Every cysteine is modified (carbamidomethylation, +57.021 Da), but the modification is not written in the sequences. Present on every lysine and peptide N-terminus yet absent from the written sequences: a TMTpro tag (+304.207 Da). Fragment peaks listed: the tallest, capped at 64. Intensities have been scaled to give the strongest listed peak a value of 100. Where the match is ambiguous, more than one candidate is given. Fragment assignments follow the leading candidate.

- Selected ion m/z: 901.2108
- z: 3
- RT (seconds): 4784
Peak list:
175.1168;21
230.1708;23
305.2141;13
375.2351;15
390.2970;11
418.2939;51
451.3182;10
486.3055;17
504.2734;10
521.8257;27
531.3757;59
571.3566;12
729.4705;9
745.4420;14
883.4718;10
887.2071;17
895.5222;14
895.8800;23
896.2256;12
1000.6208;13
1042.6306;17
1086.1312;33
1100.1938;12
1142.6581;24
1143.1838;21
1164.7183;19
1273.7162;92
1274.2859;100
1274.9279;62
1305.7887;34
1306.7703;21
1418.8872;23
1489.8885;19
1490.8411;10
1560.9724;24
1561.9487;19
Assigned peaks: 175.1168 [y1]; 305.2141 [intact tag]; 375.2351 [y3]; 390.2970 [a1]; 418.2939 [b1]; 504.2734 [y4]; 531.3757 [b2]; 729.4705 [b4]; 745.4420 [y11 2+]; 895.5222 [parent-NH3 3+]; 1000.6208 [b14 2+]; 1042.6306 [b7]; 1086.1312 [y18 2+]; 1142.6581 [y19 2+]; 1305.7887 [y9]; 1418.8872 [y10]; 1489.8885 [y11]
Candidate: ILPTLEAVAALGNKVVESLR
Probability correct: 99%
Theoretical neutral mass: 2700.6399 Da; Intensity explained: 42%; Backbone bonds with an ion: 11 of 19; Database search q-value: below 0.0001; Neutral mass: 2700.611 Da

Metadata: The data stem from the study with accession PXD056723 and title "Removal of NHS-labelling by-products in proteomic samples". Species in the dataset: Homo sapiens and Bos taurus. Experimental condition: strain: Expi293; material: cell line tryptic peptides; treatment: Tris quench. Cleavage enzyme: trypsin. The instrument was Orbitrap Ascend, and the fragmentation method was HCD.